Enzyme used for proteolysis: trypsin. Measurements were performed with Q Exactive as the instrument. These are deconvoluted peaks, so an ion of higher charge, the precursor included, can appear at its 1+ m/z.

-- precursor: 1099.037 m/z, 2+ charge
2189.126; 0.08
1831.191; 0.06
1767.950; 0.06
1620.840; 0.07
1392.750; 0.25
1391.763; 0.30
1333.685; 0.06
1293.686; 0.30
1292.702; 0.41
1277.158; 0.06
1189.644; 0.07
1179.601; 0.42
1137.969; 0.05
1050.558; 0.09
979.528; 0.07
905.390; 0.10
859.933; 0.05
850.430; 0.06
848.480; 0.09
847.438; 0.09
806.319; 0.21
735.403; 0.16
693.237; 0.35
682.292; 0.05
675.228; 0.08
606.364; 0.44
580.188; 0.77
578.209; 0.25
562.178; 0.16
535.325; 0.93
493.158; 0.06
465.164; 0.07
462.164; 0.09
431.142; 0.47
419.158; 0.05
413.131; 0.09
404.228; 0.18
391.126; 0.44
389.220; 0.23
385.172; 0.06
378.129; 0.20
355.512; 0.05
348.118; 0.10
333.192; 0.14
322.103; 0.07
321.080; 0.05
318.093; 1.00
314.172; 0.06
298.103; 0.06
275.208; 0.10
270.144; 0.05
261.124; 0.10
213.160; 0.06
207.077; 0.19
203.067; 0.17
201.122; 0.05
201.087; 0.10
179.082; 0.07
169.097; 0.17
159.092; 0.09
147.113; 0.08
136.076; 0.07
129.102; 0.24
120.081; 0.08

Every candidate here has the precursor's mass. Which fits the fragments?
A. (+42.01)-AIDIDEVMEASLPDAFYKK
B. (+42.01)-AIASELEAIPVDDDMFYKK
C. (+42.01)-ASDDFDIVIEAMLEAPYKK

C fits best.

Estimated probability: 0.99
Ions assigned: [(120.081, "immonium F"), (129.102, "y1-H2O+"), (136.076, "immonium Y"), (147.113, "y1+"), (169.097, "int. AP"), (201.087, "b2+"), (203.067, "int. SD"), (213.160, "int. IV"), (261.124, "int. PY"), (275.208, "y2+"), (298.103, "b3-H2O+"), (314.172, "int. IEA"), (318.093, "int. SDD"), (378.129, "int. DDF"), (389.220, "int. PYK"), (413.131, "b4-H2O+"), (431.142, "b4+"), (465.164, "int. SDDF"), (493.158, "int. DDFD"), (535.325, "y4+"), (578.209, "b5+"), (606.364, "y5+"), (675.228, "b6-H2O+"), (693.237, "b6+"), (735.403, "y6+"), (806.319, "b7+"), (848.480, "y7+"), (905.390, "b8+"), (979.528, "y8+"), (1050.558, "y9+"), (1179.601, "y10+"), (1292.702, "y11+"), (1391.763, "y12+")]